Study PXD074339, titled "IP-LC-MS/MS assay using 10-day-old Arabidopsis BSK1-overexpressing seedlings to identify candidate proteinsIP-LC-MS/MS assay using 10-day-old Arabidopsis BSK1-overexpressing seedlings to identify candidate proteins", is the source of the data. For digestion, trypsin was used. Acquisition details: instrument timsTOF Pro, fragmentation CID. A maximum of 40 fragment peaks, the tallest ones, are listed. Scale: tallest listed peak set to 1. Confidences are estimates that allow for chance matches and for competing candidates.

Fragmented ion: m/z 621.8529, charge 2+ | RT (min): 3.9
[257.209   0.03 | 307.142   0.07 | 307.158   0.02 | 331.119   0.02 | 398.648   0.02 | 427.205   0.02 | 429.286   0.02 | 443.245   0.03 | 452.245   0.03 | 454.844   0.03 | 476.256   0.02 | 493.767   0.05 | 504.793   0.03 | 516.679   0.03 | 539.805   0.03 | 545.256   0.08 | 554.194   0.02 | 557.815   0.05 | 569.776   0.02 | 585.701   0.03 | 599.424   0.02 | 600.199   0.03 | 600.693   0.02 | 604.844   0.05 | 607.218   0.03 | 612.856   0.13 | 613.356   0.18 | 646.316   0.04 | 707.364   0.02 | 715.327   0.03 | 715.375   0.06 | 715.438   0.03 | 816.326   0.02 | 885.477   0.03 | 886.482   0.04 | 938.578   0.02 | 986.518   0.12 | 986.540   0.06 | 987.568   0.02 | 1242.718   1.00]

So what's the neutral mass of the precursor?
Taking the proton mass 1.00728 off the m/z and then multiplying by 2 gives 1241.691 Da.

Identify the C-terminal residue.
K, lysine.

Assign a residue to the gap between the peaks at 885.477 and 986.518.
The spacing of 101.041 matches threonine (T), whose residue mass is 101.048.

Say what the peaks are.
1242.718 precursor; 613.356 precursor-NH3^2; 612.856 precursor-H2O^2; 986.518 y9; 545.256 y4; 307.142 y2; 715.375 y6; 557.815 y10^2; 493.767 y9^2; 885.477 y8; 539.805 b10-H2O^2; 443.245 y8^2; 429.286 b4

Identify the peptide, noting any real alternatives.
1. KKTAVAVTHC[Carbamidomethyl]K (99%)

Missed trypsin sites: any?
Missed sites: 2, after K1 and K2.

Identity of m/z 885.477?
m/z 885.477: y8, the last 8 residues (AVAVTHCK), charge 1+.